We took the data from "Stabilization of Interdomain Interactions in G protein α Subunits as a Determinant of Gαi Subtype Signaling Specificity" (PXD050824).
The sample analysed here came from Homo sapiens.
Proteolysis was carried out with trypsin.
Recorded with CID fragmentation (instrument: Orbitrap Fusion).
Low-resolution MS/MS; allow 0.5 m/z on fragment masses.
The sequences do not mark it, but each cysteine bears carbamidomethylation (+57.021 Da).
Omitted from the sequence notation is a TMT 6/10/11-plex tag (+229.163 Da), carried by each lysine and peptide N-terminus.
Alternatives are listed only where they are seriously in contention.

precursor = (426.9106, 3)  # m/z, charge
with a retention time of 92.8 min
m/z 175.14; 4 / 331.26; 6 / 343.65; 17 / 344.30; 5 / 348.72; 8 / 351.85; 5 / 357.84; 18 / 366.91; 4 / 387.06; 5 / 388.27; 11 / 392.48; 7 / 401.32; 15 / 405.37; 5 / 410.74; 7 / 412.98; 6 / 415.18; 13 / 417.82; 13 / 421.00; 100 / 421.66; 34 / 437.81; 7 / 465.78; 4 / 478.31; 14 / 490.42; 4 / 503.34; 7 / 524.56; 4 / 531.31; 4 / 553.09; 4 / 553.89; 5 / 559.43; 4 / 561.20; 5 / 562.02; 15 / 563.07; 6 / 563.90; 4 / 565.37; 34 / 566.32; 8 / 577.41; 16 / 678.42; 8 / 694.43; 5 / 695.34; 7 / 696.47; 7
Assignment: IFSHSFVGR - almost certain, 99%
Monoisotopic mass: 1277.7083 Da
Mass error: +1.3 ppm
Share of listed intensity explained: 52%
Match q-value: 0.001
Source protein: Myotubularin-related protein 10 (MTMR10, Q9NXD2)
Residues: 271-279
Organism: Homo sapiens
Residues the ladder does not order: I1-F2, V7-G8
Explained peaks: 175.14 (y1); 331.26 (y3); 478.31 (y4); 565.37 (y5); 351.85 (y6²⁺); 490.42 (b2); 577.41 (b3); 357.84 (b4²⁺); 401.32 (b5²⁺); 559.43 (b3-H2O); 348.72 (b4-H2O²⁺); 421.00 (prec-H2O³⁺); 566.32 (y5 13C)